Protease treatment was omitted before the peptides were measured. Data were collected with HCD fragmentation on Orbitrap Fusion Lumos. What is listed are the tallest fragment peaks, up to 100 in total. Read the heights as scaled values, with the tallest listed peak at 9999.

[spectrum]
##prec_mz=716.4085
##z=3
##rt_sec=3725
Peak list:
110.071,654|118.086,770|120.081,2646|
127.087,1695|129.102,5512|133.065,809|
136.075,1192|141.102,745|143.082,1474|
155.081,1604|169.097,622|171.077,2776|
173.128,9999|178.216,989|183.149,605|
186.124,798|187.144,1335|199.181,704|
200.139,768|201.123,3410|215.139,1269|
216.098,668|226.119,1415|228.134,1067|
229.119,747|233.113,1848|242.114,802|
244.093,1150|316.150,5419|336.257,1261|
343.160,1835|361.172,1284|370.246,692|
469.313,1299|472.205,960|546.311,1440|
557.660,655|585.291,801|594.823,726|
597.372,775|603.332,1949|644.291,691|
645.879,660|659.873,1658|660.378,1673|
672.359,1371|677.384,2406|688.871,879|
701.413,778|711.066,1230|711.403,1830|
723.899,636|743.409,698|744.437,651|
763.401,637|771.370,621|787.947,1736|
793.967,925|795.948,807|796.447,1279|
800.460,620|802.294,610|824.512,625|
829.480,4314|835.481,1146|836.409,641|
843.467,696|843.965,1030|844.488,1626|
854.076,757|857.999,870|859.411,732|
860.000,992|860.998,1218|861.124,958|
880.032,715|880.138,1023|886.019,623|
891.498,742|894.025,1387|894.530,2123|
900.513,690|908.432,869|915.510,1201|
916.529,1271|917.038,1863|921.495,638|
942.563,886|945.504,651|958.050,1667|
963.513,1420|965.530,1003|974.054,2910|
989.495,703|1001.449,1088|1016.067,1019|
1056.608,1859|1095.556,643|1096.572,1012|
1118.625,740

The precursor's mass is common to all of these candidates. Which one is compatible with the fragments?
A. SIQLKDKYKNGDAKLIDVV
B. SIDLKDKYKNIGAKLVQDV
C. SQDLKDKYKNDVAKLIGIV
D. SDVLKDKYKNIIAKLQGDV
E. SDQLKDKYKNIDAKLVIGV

Chosen: B (SIDLKDKYKNIGAKLVQDV).

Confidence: high
Fragment ions: [(173.128, "a2"), (316.150, "b3"), (829.480, "y8"), (201.123, "b2"), (974.054, "y17 2+"), (894.530, "b16 2+ iso1"), (603.332, "b10 2+"), (917.038, "y16 2+ iso1"), (1056.608, "y10"), (233.113, "y2"), (343.160, "y3-H2O"), (787.947, "b14 2+"), (660.378, "b11 2+ iso1"), (958.050, "b17 2+"), (659.873, "b11 2+"), (844.488, "b15 2+"), (546.311, "b9 2+"), (963.513, "b8"), (894.025, "b16 2+"), (672.359, "b6"), (469.313, "int KLVQ"), (361.172, "y3"), (796.447, "y14 2+ iso1"), (916.529, "y16 2+"), (136.075, "immonium Y"), (244.093, "int QD"), (835.481, "b15-H2O 2+"), (228.134, "int NI"), (965.530, "y17-NH3 2+"), (860.000, "y15 2+"), (942.563, "y9"), (795.948, "y14 2+"), (701.413, "y6"), (118.086, "y1"), (200.139, "int AK"), (229.119, "int ID"), (594.823, "b10-NH3 2+"), (370.246, "int IGAK"), (216.098, "int QD-CO"), (945.504, "b8-H2O"), (723.899, "b13 2+"), (800.460, "b7")]